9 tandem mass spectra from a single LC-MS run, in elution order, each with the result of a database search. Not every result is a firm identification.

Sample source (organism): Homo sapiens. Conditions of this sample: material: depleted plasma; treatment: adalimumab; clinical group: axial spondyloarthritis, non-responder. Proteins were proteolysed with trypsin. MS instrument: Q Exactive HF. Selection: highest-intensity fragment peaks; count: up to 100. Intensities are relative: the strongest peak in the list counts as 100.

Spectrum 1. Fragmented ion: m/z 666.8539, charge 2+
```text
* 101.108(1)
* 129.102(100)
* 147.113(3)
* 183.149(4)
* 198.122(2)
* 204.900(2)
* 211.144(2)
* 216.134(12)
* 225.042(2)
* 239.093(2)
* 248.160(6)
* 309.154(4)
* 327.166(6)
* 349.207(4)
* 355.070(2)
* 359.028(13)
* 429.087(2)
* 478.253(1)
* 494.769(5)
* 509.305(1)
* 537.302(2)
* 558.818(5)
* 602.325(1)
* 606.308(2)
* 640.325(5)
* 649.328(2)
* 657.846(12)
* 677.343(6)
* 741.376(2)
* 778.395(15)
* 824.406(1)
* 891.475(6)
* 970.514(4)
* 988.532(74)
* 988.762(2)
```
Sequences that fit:
  ESKPLTAQQ(deam)TTK | strong, 90%
  ESKPLTAQ(deam)QTTK | very weak, 10%
The site of the modification is ambiguous.
Error: -0.0 ppm | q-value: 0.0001 | Measured neutral mass: 1331.693 Da | Stretches of unproven order: none
Peak identities for the leading candidate: 101.108 immonium K; 129.102 y1-H2O; 147.113 y1; 183.149 internal PL-CO; 198.122 internal SK-H2O; 211.144 internal PL; 216.134 internal SK; 248.160 y2; 327.166 b3-H2O; 349.207 y3; 478.253 y4; 494.769 y9++; 537.302 b5-H2O; 558.818 y10++; 602.325 y11++; 606.308 y5; 640.325 internal PLTAQQ(deam); 657.846 precursor-H2O++; 677.343 y6; 778.395 y7; 891.475 y8; 970.514 y9-H2O; 988.532 y9

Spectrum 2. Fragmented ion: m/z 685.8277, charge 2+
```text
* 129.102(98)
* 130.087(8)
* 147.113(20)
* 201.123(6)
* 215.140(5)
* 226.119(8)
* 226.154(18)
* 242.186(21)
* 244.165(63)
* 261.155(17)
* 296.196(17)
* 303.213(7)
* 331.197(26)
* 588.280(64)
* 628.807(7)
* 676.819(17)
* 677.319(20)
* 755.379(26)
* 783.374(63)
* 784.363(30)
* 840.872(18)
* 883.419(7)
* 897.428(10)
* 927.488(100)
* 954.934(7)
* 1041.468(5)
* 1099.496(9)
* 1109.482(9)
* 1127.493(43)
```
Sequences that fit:
  NPSRN(deam)NVPC(cam)SPK | very weak, 30%
  NPSRNN(deam)VPC(cam)SPK | very weak, 10%
The site of the modification is ambiguous.
Measured neutral mass: 1369.641 Da
Peak identities for the leading candidate: 129.102 y1-H2O; 130.087 y1-NH3; 147.113 y1; 226.154 y2-H2O; 244.165 y2; 331.197 y3; 588.280 y5; 628.807 y11++; 676.819 precursor-H2O++; 677.319 precursor-NH3++; 755.379 a7; 783.374 b7; 784.363 y7-NH3; 1099.496 a10; 1109.482 b10-H2O; 1127.493 b10

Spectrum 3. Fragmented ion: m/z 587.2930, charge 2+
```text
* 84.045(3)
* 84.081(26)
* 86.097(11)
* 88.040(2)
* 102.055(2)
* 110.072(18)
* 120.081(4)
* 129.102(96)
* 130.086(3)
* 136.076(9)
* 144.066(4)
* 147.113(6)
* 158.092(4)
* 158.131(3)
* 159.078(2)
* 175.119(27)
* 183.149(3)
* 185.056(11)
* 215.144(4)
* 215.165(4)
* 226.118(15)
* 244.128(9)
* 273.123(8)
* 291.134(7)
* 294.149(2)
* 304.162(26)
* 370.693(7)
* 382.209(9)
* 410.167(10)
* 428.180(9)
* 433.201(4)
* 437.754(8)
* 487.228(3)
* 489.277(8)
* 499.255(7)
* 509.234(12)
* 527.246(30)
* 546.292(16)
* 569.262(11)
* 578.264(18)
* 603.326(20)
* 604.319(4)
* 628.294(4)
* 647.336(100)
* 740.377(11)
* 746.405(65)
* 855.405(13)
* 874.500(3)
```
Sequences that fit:
  SD(-h2o)DKVTLEER | weak, 60%
  S(-h2o)DDKVTLEER | very weak, 20%
  SDD(-h2o)KVTLEER | very weak, 10%
The site of the modification is ambiguous.
Measured neutral mass: 1172.571 Da
Peak identities for the leading candidate: 84.045 immonium E-H2O; 84.081 immonium K-NH3; 86.097 immonium L/I; 88.040 immonium D; 102.055 immonium E; 158.092 y1-NH3; 175.119 y1; 185.056 b2; 244.128 internal DK; 304.162 y2; 410.167 b4-H2O; 428.180 b4; 433.201 y3; 437.754 y7++; 499.255 a5; 509.234 b5-H2O; 527.246 b5; 546.292 y4; 628.294 b6; 647.336 y5; 746.405 y6; 874.500 y7

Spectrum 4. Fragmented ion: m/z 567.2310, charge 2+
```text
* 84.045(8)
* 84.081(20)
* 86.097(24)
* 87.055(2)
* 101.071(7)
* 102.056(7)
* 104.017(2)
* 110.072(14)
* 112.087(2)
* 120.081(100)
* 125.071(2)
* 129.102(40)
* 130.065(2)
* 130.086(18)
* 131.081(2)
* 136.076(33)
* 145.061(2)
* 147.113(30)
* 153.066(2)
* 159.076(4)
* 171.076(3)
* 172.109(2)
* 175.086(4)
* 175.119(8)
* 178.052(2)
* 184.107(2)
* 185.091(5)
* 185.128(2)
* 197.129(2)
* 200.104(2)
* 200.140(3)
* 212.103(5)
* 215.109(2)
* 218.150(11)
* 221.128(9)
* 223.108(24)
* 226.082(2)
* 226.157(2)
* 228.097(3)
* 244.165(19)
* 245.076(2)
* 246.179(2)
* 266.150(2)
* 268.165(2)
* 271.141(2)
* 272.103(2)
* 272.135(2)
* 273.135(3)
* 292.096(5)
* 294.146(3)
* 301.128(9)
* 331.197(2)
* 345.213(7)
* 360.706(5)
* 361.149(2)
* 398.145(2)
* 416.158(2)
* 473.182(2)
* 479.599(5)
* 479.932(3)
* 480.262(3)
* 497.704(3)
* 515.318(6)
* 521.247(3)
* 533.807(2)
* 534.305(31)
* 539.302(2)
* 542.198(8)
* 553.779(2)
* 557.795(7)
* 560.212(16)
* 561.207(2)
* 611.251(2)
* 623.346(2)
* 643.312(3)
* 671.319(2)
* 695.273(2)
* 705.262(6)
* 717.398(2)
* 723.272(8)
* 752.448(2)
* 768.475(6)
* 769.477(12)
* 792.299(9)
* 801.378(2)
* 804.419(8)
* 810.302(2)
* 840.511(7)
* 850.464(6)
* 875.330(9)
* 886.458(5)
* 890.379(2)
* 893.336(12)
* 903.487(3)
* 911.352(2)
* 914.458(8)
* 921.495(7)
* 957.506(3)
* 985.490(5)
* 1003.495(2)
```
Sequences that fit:
  HYDGSYSTFG | very strong, 99%
Error: +1.1 ppm | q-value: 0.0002 | Measured neutral mass: 1132.447 Da | Stretches of unproven order: H1-Y2, F9-G10
Peak identities: 110.072 immonium H; 120.081 immonium F; 136.076 immonium Y; 223.108 y2; 273.135 a2; 301.128 b2; 398.145 b3-H2O; 416.158 b3; 473.182 b4; 542.198 b5-H2O; 560.212 b5; 695.273 a6; 705.262 b6-H2O; 723.272 b6; 792.299 b7-H2O; 810.302 b7; 893.336 b8-H2O; 911.352 b8

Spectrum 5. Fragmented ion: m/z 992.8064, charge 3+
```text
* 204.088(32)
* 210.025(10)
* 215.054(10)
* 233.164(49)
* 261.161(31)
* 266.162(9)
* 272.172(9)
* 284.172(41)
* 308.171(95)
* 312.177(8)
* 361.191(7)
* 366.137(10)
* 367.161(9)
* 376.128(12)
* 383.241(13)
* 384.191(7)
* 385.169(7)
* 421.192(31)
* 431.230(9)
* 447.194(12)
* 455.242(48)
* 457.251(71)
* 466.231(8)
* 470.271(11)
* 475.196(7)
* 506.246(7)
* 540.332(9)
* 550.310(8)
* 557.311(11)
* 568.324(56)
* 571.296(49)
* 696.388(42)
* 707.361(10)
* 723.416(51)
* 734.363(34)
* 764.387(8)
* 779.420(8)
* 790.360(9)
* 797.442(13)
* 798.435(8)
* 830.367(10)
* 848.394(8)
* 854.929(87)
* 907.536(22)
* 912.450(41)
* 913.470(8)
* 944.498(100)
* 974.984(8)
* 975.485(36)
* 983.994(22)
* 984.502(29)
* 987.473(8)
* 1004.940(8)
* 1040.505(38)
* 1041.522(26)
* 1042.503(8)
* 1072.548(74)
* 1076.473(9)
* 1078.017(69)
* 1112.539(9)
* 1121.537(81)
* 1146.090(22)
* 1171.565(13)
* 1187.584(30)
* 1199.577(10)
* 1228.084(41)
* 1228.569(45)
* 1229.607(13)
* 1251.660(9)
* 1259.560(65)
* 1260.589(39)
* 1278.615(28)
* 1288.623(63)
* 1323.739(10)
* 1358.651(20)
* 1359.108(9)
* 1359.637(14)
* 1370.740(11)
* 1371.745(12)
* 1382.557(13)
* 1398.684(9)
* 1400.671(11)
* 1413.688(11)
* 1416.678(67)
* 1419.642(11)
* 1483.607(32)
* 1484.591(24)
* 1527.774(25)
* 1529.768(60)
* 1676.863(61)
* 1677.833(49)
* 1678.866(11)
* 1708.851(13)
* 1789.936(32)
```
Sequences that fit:
  FLC(cam)TGGVSPYADPN(deam)TC(cam)RGDSGGPLIVHK | moderate, 80%
Measured neutral mass: 2975.397 Da
Peak identities: 233.164 a2; 261.161 b2; 266.162 y2-H2O; 284.172 y2; 376.128 internal C(cam)TGG; 383.241 y3; 421.192 b3; 854.929 y16++; 907.536 y9; 912.450 y17++; 1078.017 y20++; 1112.539 y21-H2O++; 1121.537 y21++; 1199.577 y23++; 1228.084 y24++; 1278.615 y25++; 1708.851 y16

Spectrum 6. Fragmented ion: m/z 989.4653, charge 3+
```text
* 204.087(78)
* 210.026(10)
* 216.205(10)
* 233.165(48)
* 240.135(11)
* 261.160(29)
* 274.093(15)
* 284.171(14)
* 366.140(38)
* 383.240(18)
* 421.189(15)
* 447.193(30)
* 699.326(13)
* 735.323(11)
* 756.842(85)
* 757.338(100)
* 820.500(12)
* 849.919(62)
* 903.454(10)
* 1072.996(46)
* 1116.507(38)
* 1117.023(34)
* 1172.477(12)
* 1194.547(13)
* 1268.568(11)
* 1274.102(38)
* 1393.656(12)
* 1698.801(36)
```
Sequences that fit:
  FLC(cam)TGGVSPYADPNTC(triox)RGDSGGPLIVHK | very weak, 35%
Measured neutral mass: 2965.374 Da
Peak identities: 233.165 a2; 261.160 b2; 284.171 y2; 383.240 y3; 421.189 b3; 820.500 y8; 849.919 y16++; 1072.996 y20++; 1116.507 y21++; 1194.547 y23++; 1268.568 b12; 1698.801 y16

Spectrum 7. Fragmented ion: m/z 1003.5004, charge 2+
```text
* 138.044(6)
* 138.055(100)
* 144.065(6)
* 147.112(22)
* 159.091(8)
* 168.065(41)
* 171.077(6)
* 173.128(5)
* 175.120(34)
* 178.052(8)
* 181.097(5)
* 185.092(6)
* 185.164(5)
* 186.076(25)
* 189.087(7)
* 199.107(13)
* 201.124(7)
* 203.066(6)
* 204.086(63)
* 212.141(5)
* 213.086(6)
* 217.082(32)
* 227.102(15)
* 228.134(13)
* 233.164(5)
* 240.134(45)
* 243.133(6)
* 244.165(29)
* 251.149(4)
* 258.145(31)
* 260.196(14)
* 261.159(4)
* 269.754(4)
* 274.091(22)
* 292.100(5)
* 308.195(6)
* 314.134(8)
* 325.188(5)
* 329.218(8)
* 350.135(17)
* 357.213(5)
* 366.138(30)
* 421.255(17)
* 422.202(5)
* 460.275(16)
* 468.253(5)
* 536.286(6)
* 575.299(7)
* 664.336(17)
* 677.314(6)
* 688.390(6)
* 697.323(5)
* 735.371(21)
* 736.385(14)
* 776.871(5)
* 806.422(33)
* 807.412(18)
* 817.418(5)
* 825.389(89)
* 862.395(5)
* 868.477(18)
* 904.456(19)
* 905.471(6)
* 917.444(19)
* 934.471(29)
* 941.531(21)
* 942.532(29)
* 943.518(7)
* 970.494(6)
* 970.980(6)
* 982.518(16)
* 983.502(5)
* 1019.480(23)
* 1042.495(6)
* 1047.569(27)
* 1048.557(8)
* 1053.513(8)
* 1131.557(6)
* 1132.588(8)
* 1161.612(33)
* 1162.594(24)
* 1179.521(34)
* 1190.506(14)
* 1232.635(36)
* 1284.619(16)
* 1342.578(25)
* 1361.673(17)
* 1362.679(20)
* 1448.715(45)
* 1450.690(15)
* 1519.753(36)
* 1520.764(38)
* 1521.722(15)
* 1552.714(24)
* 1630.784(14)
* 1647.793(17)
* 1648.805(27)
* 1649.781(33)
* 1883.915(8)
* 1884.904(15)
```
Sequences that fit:
  GSLVQ(deam)ASEANLQAAQDFVR isolated at M+1 | strong, 90%
Measured neutral mass: 2004.986 Da (M+1 peak) | Stretches of unproven order: G1-L3, F17-V18
Peak identities: 175.120 y1; 240.134 b3-H2O; 258.145 b3; 329.218 a4; 357.213 b4; 421.255 y3; 468.253 b5-H2O; 536.286 y4; 664.336 y5; 735.371 y6; 806.422 y7; 917.444 y8-NH3; 934.471 y8; 1047.569 y9; 1053.513 b11-H2O; 1161.612 y10; 1232.635 y11; 1361.673 y12; 1362.679 y12 M+1; 1448.715 y13; 1519.753 y14; 1520.764 y14 M+1; 1630.784 y15-H2O; 1648.805 y15

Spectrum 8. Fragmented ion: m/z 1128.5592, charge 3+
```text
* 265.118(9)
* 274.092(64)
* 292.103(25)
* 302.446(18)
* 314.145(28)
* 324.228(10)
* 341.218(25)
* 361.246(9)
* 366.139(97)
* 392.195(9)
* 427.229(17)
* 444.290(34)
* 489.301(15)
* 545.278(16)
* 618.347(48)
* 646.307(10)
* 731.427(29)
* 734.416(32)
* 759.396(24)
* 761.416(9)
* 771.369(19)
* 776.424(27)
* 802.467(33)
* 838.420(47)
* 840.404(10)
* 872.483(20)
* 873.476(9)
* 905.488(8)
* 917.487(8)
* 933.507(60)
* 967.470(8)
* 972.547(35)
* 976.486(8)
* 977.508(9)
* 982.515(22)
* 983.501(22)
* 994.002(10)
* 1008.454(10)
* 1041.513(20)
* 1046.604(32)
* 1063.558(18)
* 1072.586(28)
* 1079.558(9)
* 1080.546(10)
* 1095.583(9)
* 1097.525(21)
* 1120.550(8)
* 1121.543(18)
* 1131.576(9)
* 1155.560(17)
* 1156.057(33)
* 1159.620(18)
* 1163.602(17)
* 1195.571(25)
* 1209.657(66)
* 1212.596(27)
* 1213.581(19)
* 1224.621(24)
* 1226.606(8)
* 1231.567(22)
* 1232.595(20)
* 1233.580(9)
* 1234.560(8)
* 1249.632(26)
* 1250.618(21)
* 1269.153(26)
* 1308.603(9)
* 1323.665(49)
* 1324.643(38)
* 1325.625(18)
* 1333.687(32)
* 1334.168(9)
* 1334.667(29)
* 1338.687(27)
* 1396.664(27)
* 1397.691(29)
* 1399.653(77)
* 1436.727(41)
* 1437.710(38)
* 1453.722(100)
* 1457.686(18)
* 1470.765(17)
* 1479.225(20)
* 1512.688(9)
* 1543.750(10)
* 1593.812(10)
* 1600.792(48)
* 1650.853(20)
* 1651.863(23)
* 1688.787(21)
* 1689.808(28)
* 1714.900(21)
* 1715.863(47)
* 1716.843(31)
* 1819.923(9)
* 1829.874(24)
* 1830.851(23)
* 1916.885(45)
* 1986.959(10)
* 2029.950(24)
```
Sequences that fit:
  AQNLYQELLTQ(deam)EGQASFQGLKDN(deam)VFDGLVR | very weak, 30%
  AQNLYQELLTQEGQ(deam)ASFQGLKDN(deam)VFDGLVR | very weak, 25%
  AQNLYQELLTQEGQASFQ(deam)GLKDN(deam)VFDGLVR | very weak, 25%
The site of the modification is ambiguous.
Measured neutral mass: 3382.656 Da
Peak identities for the leading candidate: 314.145 b3; 427.229 b4; 444.290 y4; 967.470 y18-H2O++; 976.486 y18++; 1156.057 y21++; 1163.602 y10; 1212.596 y22++; 1232.595 b22++; 1269.153 y23++; 1324.643 y24-H2O++; 1333.687 y12; 1397.691 y25++; 1479.225 y26++; 1688.787 b15

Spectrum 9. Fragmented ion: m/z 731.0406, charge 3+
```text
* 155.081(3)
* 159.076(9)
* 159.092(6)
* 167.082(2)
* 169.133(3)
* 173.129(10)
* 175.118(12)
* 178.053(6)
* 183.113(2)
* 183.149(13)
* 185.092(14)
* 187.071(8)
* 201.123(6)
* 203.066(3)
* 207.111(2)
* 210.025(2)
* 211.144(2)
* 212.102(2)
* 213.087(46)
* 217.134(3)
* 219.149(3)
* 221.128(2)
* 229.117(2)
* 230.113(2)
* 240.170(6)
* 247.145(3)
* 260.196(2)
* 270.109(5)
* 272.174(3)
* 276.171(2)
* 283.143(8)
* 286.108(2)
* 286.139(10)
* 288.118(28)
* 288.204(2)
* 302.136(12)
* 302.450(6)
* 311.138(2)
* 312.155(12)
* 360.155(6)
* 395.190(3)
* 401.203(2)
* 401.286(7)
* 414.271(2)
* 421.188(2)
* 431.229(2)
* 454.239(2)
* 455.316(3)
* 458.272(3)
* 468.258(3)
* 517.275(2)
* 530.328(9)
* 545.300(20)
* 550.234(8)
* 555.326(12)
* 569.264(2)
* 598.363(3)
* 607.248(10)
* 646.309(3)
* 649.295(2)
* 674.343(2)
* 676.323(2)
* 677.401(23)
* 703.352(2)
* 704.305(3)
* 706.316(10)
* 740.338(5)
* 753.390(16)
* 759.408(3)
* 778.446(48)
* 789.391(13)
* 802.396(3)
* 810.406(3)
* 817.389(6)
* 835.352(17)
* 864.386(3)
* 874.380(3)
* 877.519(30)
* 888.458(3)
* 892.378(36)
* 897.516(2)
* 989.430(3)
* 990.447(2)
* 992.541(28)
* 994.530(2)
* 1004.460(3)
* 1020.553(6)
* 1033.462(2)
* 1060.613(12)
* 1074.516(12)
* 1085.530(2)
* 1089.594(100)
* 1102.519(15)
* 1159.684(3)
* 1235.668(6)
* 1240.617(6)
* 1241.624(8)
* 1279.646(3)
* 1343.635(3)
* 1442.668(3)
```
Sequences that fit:
  DAVLRC(triox)EGPIPDVTFELLR | strong, 90%
Error: +0.4 ppm | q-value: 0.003 | Measured neutral mass: 2190.100 Da | Stretches of unproven order: D1-A2, L4-R5
Peak identities: 155.081 internal GP; 159.076 a2; 173.129 internal VT-CO; 175.118 y1; 183.113 internal VT-H2O; 183.149 internal PI-CO; 185.092 internal PD-CO; 187.071 b2; 201.123 internal VT; 211.144 internal PI; 213.087 internal PD; 286.139 b3; 288.204 y2; 312.155 internal PDV; 401.286 y3; 421.188 internal LRC(triox); 530.328 y4; 545.300 y9++; 555.326 b5; 649.295 b12-NH3++; 677.401 y5; 706.316 b6; 778.446 y6; 835.352 b7; 864.386 a8; 874.380 b8-H2O; 877.519 y7; 892.378 b8; 989.430 b9; 992.541 y8; 1089.594 y9; 1102.519 b10